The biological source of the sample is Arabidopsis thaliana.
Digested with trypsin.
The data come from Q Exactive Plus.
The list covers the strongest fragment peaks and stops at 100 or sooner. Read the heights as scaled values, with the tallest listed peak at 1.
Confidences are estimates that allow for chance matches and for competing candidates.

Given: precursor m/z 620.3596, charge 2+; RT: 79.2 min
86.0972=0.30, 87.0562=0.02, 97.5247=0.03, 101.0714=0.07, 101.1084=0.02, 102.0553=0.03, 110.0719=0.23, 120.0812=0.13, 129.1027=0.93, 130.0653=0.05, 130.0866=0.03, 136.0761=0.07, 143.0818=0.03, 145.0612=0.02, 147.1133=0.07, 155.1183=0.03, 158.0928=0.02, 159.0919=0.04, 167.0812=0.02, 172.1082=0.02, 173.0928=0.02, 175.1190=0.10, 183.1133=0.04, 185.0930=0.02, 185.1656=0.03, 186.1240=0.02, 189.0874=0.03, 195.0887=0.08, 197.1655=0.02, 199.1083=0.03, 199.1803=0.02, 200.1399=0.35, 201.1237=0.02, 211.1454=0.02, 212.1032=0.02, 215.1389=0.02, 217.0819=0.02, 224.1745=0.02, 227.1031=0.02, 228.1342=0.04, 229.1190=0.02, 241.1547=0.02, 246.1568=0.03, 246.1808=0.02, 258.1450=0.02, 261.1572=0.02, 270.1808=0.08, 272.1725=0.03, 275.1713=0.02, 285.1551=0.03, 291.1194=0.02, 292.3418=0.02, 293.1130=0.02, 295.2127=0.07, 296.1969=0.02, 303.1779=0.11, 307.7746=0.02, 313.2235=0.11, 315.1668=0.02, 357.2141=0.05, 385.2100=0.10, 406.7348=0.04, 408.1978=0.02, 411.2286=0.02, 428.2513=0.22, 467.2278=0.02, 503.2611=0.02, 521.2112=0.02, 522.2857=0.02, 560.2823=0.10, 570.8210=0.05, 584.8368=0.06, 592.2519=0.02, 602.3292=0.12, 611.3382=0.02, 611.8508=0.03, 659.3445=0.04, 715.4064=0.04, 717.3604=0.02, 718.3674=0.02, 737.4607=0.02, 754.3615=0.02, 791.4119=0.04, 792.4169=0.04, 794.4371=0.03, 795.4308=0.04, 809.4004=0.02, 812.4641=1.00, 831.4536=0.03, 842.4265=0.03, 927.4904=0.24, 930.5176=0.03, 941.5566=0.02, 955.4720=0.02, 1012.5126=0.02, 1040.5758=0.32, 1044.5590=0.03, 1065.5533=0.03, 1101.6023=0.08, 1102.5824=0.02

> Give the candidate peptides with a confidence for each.
AKLDPLGLEQR [confident]

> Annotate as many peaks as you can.
- L/I immonium, 86.0972
- Q immonium, 101.0714
- K immonium, 101.1084
- E immonium, 102.0553
- y1-NH3, 158.0928
- y1, 175.1190
- b2-NH3, 183.1133
- b2, 200.1399
- internal-LD-CO, 201.1237
- internal-PL, 211.1454
- internal-LD, 229.1190
- b3-H2O, 295.2127
- b3-NH3, 296.1969
- y2, 303.1779
- b3, 313.2235
- internal-KLD, 357.2141
- y7²⁺, 406.7348
- b4-NH3, 411.2286
- b4, 428.2513
- y10²⁺, 584.8368
- y5, 602.3292
- y6, 715.4064
- y7-NH3, 795.4308
- y7, 812.4641
- y8, 927.4904
- y9, 1040.5758

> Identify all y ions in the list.
y1, y2, y5, y6, y7, y8, y9 and y10.

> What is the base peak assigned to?
For m/z 812.4641, the assignment is y7: the last 7 residues (PLGLEQR), charge 1+.